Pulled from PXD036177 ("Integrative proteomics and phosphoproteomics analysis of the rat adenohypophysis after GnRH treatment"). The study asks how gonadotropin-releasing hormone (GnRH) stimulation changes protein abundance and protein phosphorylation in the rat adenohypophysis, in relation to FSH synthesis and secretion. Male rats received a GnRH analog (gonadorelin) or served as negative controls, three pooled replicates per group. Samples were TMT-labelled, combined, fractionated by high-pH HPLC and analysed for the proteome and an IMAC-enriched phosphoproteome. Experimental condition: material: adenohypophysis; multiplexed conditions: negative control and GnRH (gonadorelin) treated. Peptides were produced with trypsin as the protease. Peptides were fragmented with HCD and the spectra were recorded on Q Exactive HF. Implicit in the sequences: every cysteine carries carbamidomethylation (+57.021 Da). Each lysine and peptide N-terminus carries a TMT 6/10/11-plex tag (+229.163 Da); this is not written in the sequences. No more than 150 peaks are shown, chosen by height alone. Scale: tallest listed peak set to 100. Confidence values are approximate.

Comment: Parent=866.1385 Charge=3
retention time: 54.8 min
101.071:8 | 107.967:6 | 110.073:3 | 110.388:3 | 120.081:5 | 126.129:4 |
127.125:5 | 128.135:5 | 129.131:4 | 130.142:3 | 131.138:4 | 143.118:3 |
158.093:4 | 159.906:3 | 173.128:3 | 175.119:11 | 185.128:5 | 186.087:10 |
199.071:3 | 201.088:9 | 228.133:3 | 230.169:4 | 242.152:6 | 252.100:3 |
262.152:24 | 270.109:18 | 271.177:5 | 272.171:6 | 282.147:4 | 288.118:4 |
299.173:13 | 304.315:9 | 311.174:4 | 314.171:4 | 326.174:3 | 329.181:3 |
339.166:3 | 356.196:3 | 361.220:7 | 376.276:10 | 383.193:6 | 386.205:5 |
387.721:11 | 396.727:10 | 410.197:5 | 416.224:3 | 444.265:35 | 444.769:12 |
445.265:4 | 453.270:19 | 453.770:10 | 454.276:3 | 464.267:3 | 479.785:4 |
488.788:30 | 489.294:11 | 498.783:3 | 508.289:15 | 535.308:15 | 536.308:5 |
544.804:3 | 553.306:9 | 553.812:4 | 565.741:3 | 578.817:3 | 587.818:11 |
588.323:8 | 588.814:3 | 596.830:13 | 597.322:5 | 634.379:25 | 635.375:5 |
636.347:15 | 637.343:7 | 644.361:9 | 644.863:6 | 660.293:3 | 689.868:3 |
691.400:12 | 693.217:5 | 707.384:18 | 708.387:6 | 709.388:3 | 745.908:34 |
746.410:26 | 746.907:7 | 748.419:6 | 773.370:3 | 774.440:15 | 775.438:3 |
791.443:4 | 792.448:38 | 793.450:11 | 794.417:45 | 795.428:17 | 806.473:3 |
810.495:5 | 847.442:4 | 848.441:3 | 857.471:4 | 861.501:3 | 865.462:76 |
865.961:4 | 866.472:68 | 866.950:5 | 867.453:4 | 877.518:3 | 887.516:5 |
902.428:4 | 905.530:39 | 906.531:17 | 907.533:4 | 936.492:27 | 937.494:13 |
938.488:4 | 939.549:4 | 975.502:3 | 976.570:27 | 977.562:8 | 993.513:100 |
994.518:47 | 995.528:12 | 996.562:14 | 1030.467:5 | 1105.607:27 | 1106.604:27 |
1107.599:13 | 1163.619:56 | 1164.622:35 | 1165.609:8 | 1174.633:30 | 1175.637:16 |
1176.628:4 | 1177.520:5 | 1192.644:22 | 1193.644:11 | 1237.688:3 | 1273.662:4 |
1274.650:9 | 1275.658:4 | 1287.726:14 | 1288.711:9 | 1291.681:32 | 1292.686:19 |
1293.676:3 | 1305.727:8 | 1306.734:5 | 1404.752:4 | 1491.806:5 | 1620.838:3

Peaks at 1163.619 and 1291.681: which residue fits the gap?
A residue mass of 128.059, that of glutamine (Q), matches the observed gap of 128.062.

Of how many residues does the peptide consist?
Residues: 24.

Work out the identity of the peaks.
y1 +R (175.12), y2 +S (262.15), y3 +V (361.22), y4 +F (508.29), y5 +Q (636.35), y6 +A (707.38), y7 +S (794.42), y9 +AA (936.49), y10 +G (993.51), y11 +L (1106.60), y12 +G (1163.62), y13 +Q (1291.68), y14 +I (1404.75), y15 +S (1491.81), y16 +E (1620.84), b2 +SF (464.27), b3 +A (535.31), b4 +V (634.38), b5 +G (691.40), b6 +T (792.45), b7 +L (905.53), b8 +A (976.57), b9 +E (1105.61), b10 +S (1192.64), b11 +I (1305.73), y1-NH3 (158.09), y8-H2O (847.44), y10-H2O (975.50), y13-H2O (1273.66), y13-NH3 (1274.65), y13-H2O²⁺ (637.34), b6-H2O (774.44), b7-H2O (887.52), b10-H2O (1174.63), b11-H2O (1287.73), internal LA (185.13), internal QG (186.09), internal AE (201.09), internal AVG (228.13), internal IQ (242.15), internal AES-H2O (270.11), internal AES (288.12), internal IQG (299.17), internal SIQ-H2O (311.17), internal LAE (314.17), internal SIQ (329.18), internal QGLG (356.20), internal SIQG (386.21), imm(Q) (101.07), imm(F) (120.08), whole tag (230.17), reporter ion (126.13), reporter ion (127.13), reporter ion (128.14), reporter ion (129.13), reporter ion (130.14), reporter ion (131.14), b3 M+1 (536.31), y6 M+1 (708.39), y6 M+2 (709.39), b6-H2O M+1 (775.44), b6 M+1 (793.45), y7 M+1 (795.43), y8-H2O M+1 (848.44), b7 M+1 (906.53), b7 M+2 (907.53), y9 M+1 (937.49), y10 M+1 (994.52), y10 M+2 (995.53), y11 M+1 (1107.60), y12 M+1 (1164.62), b10-H2O M+1 (1175.64), b10 M+1 (1193.64), y13-NH3 M+1 (1275.66), y13 M+1 (1292.69), b11 M+1 (1306.73)

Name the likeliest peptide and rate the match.
1) SFAVGTLAESIQGLGAASAQFVSR	99%

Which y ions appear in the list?
y1, y2, y3, y4, y5, y6, y7, y9, y10, y11, y12, y13, y14, y15 and y16.

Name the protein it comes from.
Importin 4 (Predicted), isoform CRA_b (Ipo4, A6KH24), residues 876 to 899.

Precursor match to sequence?
The deviation from the calculated m/z of 866.1359 is +3.0 ppm.